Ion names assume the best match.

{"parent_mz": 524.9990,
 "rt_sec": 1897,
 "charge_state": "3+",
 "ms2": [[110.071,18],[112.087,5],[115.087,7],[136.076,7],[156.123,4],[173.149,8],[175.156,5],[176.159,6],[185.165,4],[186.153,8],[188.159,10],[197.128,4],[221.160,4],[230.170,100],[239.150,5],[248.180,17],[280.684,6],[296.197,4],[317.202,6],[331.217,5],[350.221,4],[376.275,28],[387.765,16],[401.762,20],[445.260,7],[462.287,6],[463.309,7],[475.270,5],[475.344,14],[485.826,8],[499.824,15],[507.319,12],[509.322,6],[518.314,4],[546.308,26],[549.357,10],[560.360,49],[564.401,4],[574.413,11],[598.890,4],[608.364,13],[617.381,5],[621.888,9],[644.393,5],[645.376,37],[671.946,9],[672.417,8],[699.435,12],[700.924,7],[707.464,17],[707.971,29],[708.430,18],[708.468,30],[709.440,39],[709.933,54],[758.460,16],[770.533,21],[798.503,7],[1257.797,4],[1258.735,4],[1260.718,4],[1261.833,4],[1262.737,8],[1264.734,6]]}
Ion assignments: 376.275 [y1 +K[TMT6plex]]; 463.309 [y2 +S]; 560.360 [y3 +P]; 280.684 [y3^2+]; 621.888 [y10^2+]; 331.217 [b1 +[TMT6plex]-T]; 475.270 [b3 +GS]; 546.308 [b4 +A]; 645.376 [b5 +V]; 758.460 [b6 +I]; 507.319 [b8^2+ +VR]; 699.435 [y4-17]; 350.221 [y4-17^2+]; 798.503 [y5-17]; 518.314 [a4]; 617.381 [a5]; 112.087 [immonium R-17]; 230.170 [intact tag]
Possible identities:
- [TMT6plex]-TGSAVIVRPSK[TMT6plex] (secure)
Formula: C64[13C]8H127N17[15N]2O19; Calculated monoisotopic mass: 1571.9765 Da; Explained intensity: 39%; Backbone bonds with an ion: 8 of 10; Measured neutral mass: 1571.975 Da; Cleavage: one end was not made by the enzyme; Order taken from the database: G2-S3, V7-R8

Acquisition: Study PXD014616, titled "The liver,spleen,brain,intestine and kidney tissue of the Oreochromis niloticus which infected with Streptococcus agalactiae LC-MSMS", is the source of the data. Organism: Oreochromis niloticus niloticus. Sample details: fraction: 10. Enzyme: trypsin. Note that the data were acquired on Q Exactive with HCD fragmentation.